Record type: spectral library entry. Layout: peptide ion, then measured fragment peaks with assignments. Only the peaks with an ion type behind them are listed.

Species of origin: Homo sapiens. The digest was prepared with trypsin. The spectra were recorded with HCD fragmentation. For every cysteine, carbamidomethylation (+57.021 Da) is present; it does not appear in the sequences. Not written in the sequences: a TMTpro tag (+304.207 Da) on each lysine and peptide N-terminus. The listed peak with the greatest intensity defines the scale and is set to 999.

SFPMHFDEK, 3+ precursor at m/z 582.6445
(110.0710,999) [H immonium] (120.0807,134) [F immonium]
(257.1395,31) [internal HF-CO] (285.1342,36) [internal HF]
(305.2156,51) [intact tag] (364.2519,12) [a(1)]
(366.1592,18) [internal PMH] (392.2477,108) [b(1)]
(400.1602,17) [internal HFD] (451.3210,120) [y(1)]
(452.7375,29) [b(5)++] (490.2621,50) [y(5)++]
(511.3208,46) [a(2)] (513.2277,12) [internal FPMH]
(521.3054,46) [b(2)-H2O] (539.3153,402) [b(2)]
(562.3568,19) [y(2)-H2O] (580.3632,115) [y(2)]
(604.3096,20) [y(7)++] (628.2527,16) [internal PMHFD]
(636.3679,61) [b(3)] (695.3896,165) [y(3)]
(739.4130,147) [a(4)] (767.4081,421) [b(4)]
(842.4578,170) [y(4)] (876.4743,17) [a(5)]
(904.4663,15) [b(5)] (979.5188,33) [y(5)]
(1207.6113,12) [y(7)]
Confidence: 0.99

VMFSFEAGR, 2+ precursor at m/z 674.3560
(112.0870,200) [R-NH3 immonium] (120.0807,697) [F immonium]
(158.0922,432) [y(1)-NH3] (175.1188,946) [y(1)]
(215.1137,203) [y(2)-NH3] (232.1400,131) [y(2)]
(286.1507,197) [y(3)-NH3] (303.1772,999) [y(3)]
(305.2149,314) [intact tag] (376.2877,285) [a(1)]
(404.2838,541) [b(1)] (432.2196,98) [y(4)]
(535.3241,340) [b(2)] (579.2856,129) [y(5)]
(666.3193,199) [y(6)] (682.3912,325) [b(3)]
(751.4130,282) [b(4)-H2O] (769.4236,483) [b(4)]
(813.3857,278) [y(7)] (898.4780,111) [b(5)-H2O]
(916.4918,182) [b(5)] (944.4266,551) [y(8)]
(1045.5356,244) [b(6)]
Confidence: 0.99

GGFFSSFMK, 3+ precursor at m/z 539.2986
(120.0806,999) [F immonium] (207.1125,63) [internal FS-CO]
(217.0968,31) [internal FS-H2O] (235.1069,16) [internal FS]
(305.2148,58) [intact tag] (362.2358,15) [b(1)]
(419.2574,95) [b(2)] (451.3204,333) [y(1)]
(566.3253,419) [b(3)] (582.3602,230) [y(2)]
(685.3994,43) [a(4)] (713.3932,114) [b(4)]
(729.4279,44) [y(3)] (772.4305,15) [a(5)]
(782.4153,77) [b(5)-H2O] (800.4242,40) [b(5)]
(859.4655,22) [a(6)] (869.4475,116) [b(6)-H2O]
(887.4573,41) [b(6)]
Confidence: 0.99

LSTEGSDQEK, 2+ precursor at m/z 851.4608
(305.2157,645) [intact tag] (390.3072,485) [a(1)]
(418.3011,999) [b(1)] (451.3228,702) [y(1)]
(505.3304,404) [b(2)] (580.3653,358) [y(2)]
(606.3801,316) [b(3)] (691.3959,386) [y(3)-NH3]
(708.4230,894) [y(3)] (735.4246,666) [b(4)]
(823.4528,378) [y(4)] (842.4553,220) [p-H2O++]
(910.4872,241) [y(5)] (967.5007,535) [y(6)]
(994.5027,820) [b(7)] (1122.5573,310) [b(8)]
(1251.6084,299) [b(9)] (1284.6252,579) [y(9)]
Confidence: 0.99

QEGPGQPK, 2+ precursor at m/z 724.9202
(283.1410,134) [internal PGQ] (305.2134,197) [intact tag]
(433.2760,332) [b(1)] (451.3228,165) [y(1)]
(548.3754,999) [y(2)] (562.3154,152) [b(2)]
(619.3362,280) [b(3)] (773.4123,200) [b(5)]
(873.4791,206) [a(6)] (887.5226,212) [y(6)]
(901.4705,520) [b(6)]
Confidence: 0.99

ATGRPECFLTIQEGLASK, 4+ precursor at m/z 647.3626
(120.0807,134) [F immonium] (143.1176,87) [internal GL-CO]
(171.1125,58) [internal GL] (187.0710,63) [internal EG]
(242.1495,70) [internal IQ] (258.1081,95) [internal QE]
(305.2155,129) [intact tag] (315.1294,96) [internal QEG]
(451.3206,569) [y(1)] (538.3522,855) [y(2)]
(538.7770,129) [b(7)++] (591.3790,79) [y(3)-H2O]
(609.3890,648) [y(3)] (612.3113,254) [b(8)++]
(668.8533,387) [b(9)++] (710.3715,617) [b(10)-H2O++]
(719.3767,999) [b(10)++] (722.4735,55) [y(4)]
(766.9135,136) [b(11)-H2O++] (775.9187,395) [b(11)++]
(779.4948,107) [y(5)] (839.9479,362) [b(12)++]
(904.4681,169) [b(13)++] (924.4687,60) [b(14)-NH3++]
(932.9797,422) [b(14)++] (1437.7450,57) [b(10)]
Confidence: 0.99